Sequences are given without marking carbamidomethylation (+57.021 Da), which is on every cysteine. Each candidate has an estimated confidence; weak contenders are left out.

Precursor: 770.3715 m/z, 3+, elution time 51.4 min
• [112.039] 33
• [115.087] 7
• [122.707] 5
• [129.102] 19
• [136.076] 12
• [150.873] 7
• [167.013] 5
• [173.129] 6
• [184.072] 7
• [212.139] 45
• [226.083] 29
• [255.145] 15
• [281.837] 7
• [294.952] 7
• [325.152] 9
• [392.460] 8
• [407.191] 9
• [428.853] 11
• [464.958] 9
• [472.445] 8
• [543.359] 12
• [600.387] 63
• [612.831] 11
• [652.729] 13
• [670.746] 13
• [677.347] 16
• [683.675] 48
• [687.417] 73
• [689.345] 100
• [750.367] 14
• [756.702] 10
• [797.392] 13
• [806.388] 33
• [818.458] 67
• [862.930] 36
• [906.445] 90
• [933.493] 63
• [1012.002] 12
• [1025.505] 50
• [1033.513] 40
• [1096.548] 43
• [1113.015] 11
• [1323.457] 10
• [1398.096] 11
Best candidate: (+43.01)-SNPRSLEEEKYDMSGARLAL
Confidence in the match: 0.90
Monoisotopic mass: 2308.1118 Da
Error: -8.3 ppm
Intensity explained: 49%
Protein match: Caspase-14 (CASP14, P31944)
Location: 2-21
Precursor neutral mass: 2308.093 Da
Stretches of unproven order: S1-R4, A16-L20
Fragment matches: {"Imm-Y": 136.076, "int KYD": 407.191, "y5": 543.359, "y6": 600.387, "y11++": 612.831, "y12++": 677.347, "y7": 687.417, "y14-H2O++": 797.392, "y14++": 806.388, "y8": 818.458, "y15++": 862.930, "y16++": 906.445, "y9": 933.493, "y10": 1096.548}

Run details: Sample organism: Homo sapiens. Fragmentation was carried out by HCD.